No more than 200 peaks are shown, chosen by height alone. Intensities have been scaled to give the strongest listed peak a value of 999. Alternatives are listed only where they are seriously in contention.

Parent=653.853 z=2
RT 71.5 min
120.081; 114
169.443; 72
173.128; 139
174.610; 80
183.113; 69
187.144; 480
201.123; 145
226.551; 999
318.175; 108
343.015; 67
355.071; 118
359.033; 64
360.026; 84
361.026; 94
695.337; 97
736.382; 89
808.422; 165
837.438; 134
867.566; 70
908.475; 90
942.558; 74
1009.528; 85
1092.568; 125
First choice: TINGILDYVGGGK (0.90)
Modified residues: none
Elemental formula: C58H95N15O19
Intensity explained: 27%
Precursor neutral mass: 1305.691 Da
Stretches of unproven order: T1-I2, N3-I5, D7-V9, G10-K13
Annotated peaks: 187.144: a2 | 318.175: y4 | 695.337: y7 | 808.422: y8 | 1092.568: y11

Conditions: The origin of the sample is Fomitopsis pinicola. The digest was prepared with trypsin. Data were collected on Orbitrap Exploris 480.